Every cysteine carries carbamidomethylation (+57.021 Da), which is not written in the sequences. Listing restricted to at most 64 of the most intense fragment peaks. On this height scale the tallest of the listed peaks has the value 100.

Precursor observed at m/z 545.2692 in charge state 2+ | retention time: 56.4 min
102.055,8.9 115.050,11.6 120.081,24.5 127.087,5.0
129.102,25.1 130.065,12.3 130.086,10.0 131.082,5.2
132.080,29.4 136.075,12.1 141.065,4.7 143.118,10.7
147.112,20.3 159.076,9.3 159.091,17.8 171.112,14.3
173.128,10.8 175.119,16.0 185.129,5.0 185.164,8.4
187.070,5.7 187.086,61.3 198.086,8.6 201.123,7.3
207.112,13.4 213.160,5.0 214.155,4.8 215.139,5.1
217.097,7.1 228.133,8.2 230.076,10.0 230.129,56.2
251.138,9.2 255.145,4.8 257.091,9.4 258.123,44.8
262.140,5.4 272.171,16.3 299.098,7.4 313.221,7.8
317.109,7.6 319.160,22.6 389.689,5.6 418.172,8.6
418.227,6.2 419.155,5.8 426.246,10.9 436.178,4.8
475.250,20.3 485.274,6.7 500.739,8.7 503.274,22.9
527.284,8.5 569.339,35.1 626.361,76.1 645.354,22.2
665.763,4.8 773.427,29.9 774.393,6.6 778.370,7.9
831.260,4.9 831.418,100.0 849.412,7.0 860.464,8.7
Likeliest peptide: GGDSFGPSLPR
Est. probability: 0.99
Modifications: none
Molecular formula: C47H72N14O16
Intensity explained: 25%
Bond coverage: 7 of 10
Neutral mass: 1088.524 Da
Residues whose order the peaks leave open: P7-L9
Ions assigned: 175.119: y1, 272.171: y2, 569.339: y5, 626.361: y6, 773.427: y7, 860.464: y8, 115.050: b2, 230.076: b3, 317.109: b4, 255.145: y2-NH3, 299.098: b4-H2O, 120.081: imm(F)

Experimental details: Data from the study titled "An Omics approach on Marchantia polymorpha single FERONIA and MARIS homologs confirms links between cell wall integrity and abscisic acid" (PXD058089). In terms of species, the sample is from Marchantia polymorpha. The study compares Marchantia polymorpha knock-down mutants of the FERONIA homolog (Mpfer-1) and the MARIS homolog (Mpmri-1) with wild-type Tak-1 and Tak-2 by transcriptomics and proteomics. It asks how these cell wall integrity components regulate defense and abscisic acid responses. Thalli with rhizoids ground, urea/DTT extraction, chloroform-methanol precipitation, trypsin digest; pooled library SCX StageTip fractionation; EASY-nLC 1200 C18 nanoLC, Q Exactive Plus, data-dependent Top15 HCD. Sample details: run type: fraction series; material: thallus with rhizoids; pooled conditions: Tak-1, Tak-2, Mpfer-1, Mpmri-1; extract: strong cation exchange fractionation; fraction: SCX fraction 6. The peptides come from proteins digested with trypsin. Setup: Q Exactive Plus, HCD.